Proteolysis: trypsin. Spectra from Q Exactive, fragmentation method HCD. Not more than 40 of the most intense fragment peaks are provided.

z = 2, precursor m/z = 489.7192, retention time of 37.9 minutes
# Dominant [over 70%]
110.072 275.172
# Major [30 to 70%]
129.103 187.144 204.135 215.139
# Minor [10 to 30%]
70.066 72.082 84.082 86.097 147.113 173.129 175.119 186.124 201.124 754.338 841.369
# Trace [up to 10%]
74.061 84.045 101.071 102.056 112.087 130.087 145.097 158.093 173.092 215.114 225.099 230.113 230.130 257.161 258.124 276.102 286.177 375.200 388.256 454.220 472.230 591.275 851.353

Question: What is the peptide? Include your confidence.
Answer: HSYSEAER
Conf.: near certain, 99%

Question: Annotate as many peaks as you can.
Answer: 84.045 imm E-H2O, 102.056 imm E, 110.072 imm H, 112.087 imm R-NH3, 158.093 y1-NH3, 175.119 y1, 225.099 b2, 375.200 y3, 591.275 y5, 754.338 y6, 841.369 y7

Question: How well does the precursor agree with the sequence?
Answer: By calculation the m/z is 489.7174, which means an error of +3.6 ppm.

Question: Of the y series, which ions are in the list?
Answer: y1, y3, y5, y6 and y7.

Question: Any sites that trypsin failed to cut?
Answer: Missed cleavages: none.